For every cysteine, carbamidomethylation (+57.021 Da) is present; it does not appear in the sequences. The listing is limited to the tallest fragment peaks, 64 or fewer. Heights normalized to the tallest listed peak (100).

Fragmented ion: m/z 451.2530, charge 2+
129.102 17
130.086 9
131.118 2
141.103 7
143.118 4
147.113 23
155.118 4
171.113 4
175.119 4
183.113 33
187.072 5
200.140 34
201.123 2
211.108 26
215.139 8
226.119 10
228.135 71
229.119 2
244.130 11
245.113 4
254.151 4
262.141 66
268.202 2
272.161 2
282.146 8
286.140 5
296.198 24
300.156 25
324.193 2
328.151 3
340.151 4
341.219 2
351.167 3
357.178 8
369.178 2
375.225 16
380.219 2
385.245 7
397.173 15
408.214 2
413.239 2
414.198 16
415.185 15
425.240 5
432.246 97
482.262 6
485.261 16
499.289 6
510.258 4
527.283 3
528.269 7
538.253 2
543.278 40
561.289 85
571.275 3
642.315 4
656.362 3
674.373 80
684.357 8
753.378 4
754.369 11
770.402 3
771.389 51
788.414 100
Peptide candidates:
- INIEGLDK (confident, 99%)
Formula: C39H68N10O14
Mass error: -0.2 ppm
Source protein: Uncharacterized protein (g.16097, A0A1B6G5A7)
Location: 58-65
Observed mass: 900.491 Da
Fragment ions: y1-18 at 129.102 | y1-17 at 130.086 | internal GL-28 at 143.118 | y1 at 147.113 | internal GL at 171.113 | internal EG at 187.072 | a2 at 200.140 | internal LD-28 at 201.123 | b2-17 at 211.108 | b2 at 228.135 | internal LD at 229.119 | y2-18 at 244.130 | y2-17 at 245.113 | y2 at 262.141 | internal IEG-18 at 282.146 | internal GLD at 286.140 | internal IEG at 300.156 | b3-17 at 324.193 | b3 at 341.219 | internal NIE at 357.178 | y3 at 375.225 | internal IEGL at 413.239 | internal NIEG at 414.198 | internal EGLD at 415.185 | y4 at 432.246 | a5 at 499.289 | b5-17 at 510.258 | b5 at 527.283 | y5-18 at 543.278 | y5 at 561.289 | y6-18 at 656.362 | y6 at 674.373 | y7-18 at 770.402 | y7-17 at 771.389 | y7 at 788.414

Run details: Conditions of this sample: organism: Cuerna striata; material: spermatostyles (pooled from several males); extract: SDS-PAGE gel slice, in-gel tryptic digest; fraction: gel slice 2. The peptides come from proteins digested with trypsin. Spectra from Orbitrap Fusion Lumos.